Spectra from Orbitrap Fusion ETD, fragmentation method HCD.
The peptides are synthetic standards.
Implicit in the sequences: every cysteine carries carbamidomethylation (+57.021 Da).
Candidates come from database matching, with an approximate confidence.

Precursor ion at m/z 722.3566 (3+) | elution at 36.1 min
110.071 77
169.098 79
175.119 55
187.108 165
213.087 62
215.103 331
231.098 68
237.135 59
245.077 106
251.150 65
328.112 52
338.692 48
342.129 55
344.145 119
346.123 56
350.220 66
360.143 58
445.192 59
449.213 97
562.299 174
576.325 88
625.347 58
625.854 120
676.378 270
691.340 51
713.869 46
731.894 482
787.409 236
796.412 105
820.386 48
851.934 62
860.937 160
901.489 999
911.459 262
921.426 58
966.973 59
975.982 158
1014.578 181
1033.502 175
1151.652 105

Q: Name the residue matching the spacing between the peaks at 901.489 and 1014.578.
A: The step is 113.089; leucine or isoleucine (L/I) has residue mass 113.084 and matches it.

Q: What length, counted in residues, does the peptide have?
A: 19 amino acid residues.

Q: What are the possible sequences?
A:
* VDETEEPDVHLPQPYAVAR - 99%

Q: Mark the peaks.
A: 175.119 [y1]; 676.378 [y6]; 338.692 [y6^2]; 901.489 [y8]; 1014.578 [y9]; 576.325 [y10^2]; 625.854 [y11^2]; 731.894 [y13^2]; 796.412 [y14^2]; 860.937 [y15^2]; 911.459 [y16^2]; 975.982 [y17^2]; 1033.502 [y18^2]; 215.103 [b2]; 344.145 [b3]; 445.192 [b4]; 562.299 [y5-NH3]; 787.409 [y7-NH3]; 851.934 [y15-H2O^2]; 966.973 [y17-H2O^2]; 187.108 [a2]; 213.087 [internal PD]; 231.098 [internal ET]; 237.135 [internal VH]; 245.077 [internal DE]; 251.150 [internal HL]; 328.112 [internal DET-H2O]; 342.129 [internal EPD]; 346.123 [internal DET]; 350.220 [internal VHL]; 360.143 [internal ETE]; 449.213 [internal PDVH]; 110.071 [imm(H)]

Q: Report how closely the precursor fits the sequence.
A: The calculated m/z is 722.3552, so the error is +2.0 ppm.

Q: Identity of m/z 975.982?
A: The ion y17^2 gives the peak at m/z 975.982; it corresponds to the last 17 residues (ETEEPDVHLPQPYAVAR), charge 2+.